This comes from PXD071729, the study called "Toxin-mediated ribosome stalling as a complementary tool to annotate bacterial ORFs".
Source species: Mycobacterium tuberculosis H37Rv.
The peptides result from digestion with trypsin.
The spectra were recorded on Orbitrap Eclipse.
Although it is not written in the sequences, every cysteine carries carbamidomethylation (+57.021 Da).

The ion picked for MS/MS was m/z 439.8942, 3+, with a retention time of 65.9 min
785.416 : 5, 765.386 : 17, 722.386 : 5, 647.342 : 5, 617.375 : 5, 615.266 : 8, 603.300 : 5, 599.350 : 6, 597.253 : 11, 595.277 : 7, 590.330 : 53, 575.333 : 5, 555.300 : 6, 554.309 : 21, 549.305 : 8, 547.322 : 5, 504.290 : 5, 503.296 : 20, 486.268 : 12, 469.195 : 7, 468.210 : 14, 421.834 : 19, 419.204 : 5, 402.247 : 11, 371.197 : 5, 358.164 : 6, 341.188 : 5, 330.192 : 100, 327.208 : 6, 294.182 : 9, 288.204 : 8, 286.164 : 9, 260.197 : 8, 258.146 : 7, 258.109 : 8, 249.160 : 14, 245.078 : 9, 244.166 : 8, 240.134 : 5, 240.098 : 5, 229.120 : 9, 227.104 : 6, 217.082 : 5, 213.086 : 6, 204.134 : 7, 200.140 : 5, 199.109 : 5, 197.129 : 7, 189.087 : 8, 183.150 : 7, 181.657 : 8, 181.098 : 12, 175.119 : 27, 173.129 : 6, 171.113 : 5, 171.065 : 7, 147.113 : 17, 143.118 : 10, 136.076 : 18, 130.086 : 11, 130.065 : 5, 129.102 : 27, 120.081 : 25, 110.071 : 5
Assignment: QELDEISTNIR (99%)
Modified residues: none; Formula: C54H92N16O22; Monoisotopic mass: 1316.6572 Da; Precursor error: +2.7 ppm; Cleavages seen: 8 of 10; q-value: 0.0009; Precursor neutral mass: 1316.661 Da; Order not shown by the fragments: Q1-E2, D4-E5
Annotation: 175.119 is y1; 240.098 is b2-H2O; 258.109 is b2; 288.204 is y2; 358.164 is int(ELD); 371.197 is b3; 402.247 is y3; 468.210 is b4-H2O; 469.195 is b4-NH3; 486.268 is y4-NH3; 503.296 is y4; 590.330 is y5; 597.253 is b5-H2O; 615.266 is b5